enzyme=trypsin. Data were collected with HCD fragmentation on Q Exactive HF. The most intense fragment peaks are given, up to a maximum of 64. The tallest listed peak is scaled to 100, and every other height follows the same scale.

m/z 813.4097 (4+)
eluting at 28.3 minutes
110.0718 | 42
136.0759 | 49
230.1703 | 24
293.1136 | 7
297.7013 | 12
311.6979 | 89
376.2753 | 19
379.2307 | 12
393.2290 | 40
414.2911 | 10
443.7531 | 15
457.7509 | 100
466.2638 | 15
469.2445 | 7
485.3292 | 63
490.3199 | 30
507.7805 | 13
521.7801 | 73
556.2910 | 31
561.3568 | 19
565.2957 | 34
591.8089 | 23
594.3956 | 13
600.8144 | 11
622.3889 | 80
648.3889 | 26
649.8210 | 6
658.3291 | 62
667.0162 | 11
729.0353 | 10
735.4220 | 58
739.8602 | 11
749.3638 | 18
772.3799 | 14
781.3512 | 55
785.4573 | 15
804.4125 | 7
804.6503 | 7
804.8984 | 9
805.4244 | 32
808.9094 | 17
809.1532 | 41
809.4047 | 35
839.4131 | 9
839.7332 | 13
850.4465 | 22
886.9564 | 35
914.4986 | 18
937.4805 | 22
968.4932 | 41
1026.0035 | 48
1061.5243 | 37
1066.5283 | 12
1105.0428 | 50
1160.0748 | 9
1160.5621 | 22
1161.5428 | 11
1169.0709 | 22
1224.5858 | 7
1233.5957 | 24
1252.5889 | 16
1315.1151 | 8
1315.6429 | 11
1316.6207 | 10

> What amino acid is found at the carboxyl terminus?
Lysine (K)

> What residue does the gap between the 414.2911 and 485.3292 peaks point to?
Subtraction gives 71.0381, which matches the residue mass of alanine (A) (71.0371).

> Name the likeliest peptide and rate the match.
[TMT6plex]-AIAHYEQSADYYK[TMT6plex]GEESN[Deamidated]SSANK[TMT6plex]
Conf.: very strong

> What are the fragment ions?
immonium H: 110.07
immonium Y: 136.08
whole tag: 230.17
YE internal: 293.11
b4++: 311.70
y1: 376.28
b5++: 393.23
b2: 414.29
b6++: 457.75
y7++: 469.24
b3: 485.33
y2: 490.32
b7++: 521.78
b8-H2O++: 556.29
y3: 561.36
b8++: 565.30
b9-H2O++: 591.81
a4: 594.40
b9++: 600.81
b4: 622.39
y4: 648.39
b10-NH3++: 649.82
b10++: 658.33
b13+++: 667.02
b15+++: 729.04
y5: 735.42
b11++: 739.86
b5: 785.46
y11++: 805.42
prec-H2O++++: 808.91
prec-NH3++++: 809.15
prec-NH3++++ isotope: 809.40
b18+++: 839.41
y6: 850.45
y12++: 886.96
b6: 914.50
y7: 937.48
y13++: 968.49
y14++: 1026.00
y15++: 1061.52
y8: 1066.53
y16++: 1105.04
y17-H2O++: 1160.07
y17-NH3++: 1160.56
y17++: 1169.07
y18-H2O++: 1224.59
y18++: 1233.60
y10: 1252.59
y19++: 1315.12
b10: 1315.64

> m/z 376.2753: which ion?
The peak at m/z 376.2753 belongs to y1, i.e. the last residue (K), charge 1+.

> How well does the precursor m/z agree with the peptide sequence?
m/z (calc) = 813.4081; error = +1.9 ppm.